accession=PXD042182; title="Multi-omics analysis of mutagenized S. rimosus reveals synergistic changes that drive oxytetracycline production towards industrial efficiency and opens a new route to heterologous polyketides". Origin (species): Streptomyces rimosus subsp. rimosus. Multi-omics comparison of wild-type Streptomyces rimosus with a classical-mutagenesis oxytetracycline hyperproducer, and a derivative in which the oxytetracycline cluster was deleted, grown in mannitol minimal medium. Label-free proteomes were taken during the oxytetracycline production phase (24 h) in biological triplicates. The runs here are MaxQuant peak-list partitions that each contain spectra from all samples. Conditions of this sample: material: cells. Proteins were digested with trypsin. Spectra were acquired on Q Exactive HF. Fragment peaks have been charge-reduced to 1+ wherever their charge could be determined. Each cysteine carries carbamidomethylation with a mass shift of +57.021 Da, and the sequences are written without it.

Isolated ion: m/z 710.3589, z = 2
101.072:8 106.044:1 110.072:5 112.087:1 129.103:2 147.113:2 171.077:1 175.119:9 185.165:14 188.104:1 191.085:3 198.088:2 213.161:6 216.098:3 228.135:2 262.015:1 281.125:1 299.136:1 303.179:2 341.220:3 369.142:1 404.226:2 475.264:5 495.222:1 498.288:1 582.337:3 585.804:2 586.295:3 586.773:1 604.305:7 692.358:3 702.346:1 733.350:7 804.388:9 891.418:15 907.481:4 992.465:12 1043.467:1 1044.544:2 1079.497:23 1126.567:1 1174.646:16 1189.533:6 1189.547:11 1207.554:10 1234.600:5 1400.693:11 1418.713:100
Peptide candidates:
- LVQSTSAEEATGAR - 0.99
PTMs: none
Theoretical neutral mass: 1418.7001 Da
Peak assignments: 175.119 -> y1, 303.179 -> y3, 404.226 -> y4, 475.264 -> y5, 604.305 -> y6, 733.350 -> y7, 804.388 -> y8, 891.418 -> y9, 992.465 -> y10, 1079.497 -> y11, 1207.554 -> y12, 213.161 -> b2, 341.220 -> b3, 586.295 -> y6-H2O, 1189.547 -> y12-H2O, 185.165 -> a2, 188.104 -> QS-CO internal, 198.088 -> QS-H2O internal, 216.098 -> QS internal, 228.135 -> VQ internal, 101.072 -> immonium Q, 112.087 -> immonium R-NH3